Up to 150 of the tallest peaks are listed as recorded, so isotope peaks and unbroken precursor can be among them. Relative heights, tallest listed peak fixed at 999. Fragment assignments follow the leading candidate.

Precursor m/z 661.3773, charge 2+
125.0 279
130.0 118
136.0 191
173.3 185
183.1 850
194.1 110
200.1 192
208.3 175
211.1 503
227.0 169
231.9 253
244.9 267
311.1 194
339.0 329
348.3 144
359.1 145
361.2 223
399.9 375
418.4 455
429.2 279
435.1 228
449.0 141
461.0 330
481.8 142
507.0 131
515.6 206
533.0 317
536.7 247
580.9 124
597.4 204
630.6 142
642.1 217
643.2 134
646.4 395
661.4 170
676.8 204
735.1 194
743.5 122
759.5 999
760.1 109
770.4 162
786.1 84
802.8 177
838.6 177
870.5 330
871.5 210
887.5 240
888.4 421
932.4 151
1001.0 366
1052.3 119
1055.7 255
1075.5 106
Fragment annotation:
361.2: y3 +VSR
418.4: y4 +G
646.4: y6 +LD
759.5: y7 +L
887.5: y8 +Q
Best match: (-17.03)-QIPIQLLDGVSR
Reliability: firm
Competing matches: none
Molecular formula: C59H100N16O18 | Precursor mass error: -0.1 ppm | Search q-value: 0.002

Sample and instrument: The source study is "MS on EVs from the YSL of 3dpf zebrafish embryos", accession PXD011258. Taxon: Danio rerio. The proteins had been digested by trypsin. The instrument was LTQ Orbitrap, and the fragmentation method was HCD. Fragment tolerance: 0.5 m/z.